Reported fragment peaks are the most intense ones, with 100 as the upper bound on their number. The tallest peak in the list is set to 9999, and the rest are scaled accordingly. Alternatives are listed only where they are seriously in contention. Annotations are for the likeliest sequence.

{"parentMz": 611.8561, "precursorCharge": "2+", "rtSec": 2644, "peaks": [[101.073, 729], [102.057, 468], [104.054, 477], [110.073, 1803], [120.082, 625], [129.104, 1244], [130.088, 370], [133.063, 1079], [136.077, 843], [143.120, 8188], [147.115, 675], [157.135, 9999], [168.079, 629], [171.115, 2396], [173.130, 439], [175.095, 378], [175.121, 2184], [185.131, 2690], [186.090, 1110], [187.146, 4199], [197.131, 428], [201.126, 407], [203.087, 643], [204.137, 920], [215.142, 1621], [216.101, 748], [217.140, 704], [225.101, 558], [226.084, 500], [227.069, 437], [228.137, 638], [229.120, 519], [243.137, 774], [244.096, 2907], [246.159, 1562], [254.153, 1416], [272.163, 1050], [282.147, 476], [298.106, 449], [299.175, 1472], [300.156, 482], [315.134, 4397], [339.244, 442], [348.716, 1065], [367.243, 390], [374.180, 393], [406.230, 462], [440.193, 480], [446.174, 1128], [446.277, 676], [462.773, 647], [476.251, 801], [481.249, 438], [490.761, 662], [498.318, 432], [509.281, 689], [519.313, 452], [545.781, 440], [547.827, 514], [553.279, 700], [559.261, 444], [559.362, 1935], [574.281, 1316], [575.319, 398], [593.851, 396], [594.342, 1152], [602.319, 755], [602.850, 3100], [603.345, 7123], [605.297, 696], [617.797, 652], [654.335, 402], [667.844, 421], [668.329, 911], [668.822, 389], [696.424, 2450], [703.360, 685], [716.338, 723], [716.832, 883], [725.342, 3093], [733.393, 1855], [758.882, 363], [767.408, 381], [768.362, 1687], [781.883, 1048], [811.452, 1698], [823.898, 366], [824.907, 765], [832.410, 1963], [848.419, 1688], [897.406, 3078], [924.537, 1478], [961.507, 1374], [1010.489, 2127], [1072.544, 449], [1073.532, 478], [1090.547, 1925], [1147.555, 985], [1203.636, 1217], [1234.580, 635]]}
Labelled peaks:
603.345  precursor-NH3^2
602.850  precursor-H2O^2
696.424  y6
175.121  y1
559.362  y5
110.073  imm. H
811.452  y7
924.537  y8
299.175  b3
254.153  int GTL-H2O
186.090  b2
348.716  y6^2
272.163  int GTL
101.073  a1
509.281  b5-H2O
703.360  b7-H2O
462.773  y8^2
168.079  b2-H2O
547.827  y10^2
282.147  b3-NH3
406.230  y7^2
519.313  y9^2
Top candidate: QGILDHGTLLR
Probability: 99%
Mods: none; Theoretical neutral mass: 1221.6830 Da; Mass error: +12.0 ppm; Explained intensity: 26%; Bond coverage: 7 of 10; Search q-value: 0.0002; Protein match: Glutamyl aminopeptidase (pepA, A0AB35G036); Protein positions: 251-261; Neutral mass: 1221.698 Da; Order not shown by the fragments: G7-L10
Apparently also in the isolation window: AIDQAMIELDGTENKGK [z=3] - y1 147.115, b2 185.131, y2 204.137, y4 446.277, y5 575.319, y7 733.393, y8 848.419, y9 961.507, y10 1090.547, y11 1203.636

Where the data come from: Proteins were subjected to digestion with trypsin. Tandem mass spectra were obtained on Q Exactive HF-X by means of HCD fragmentation.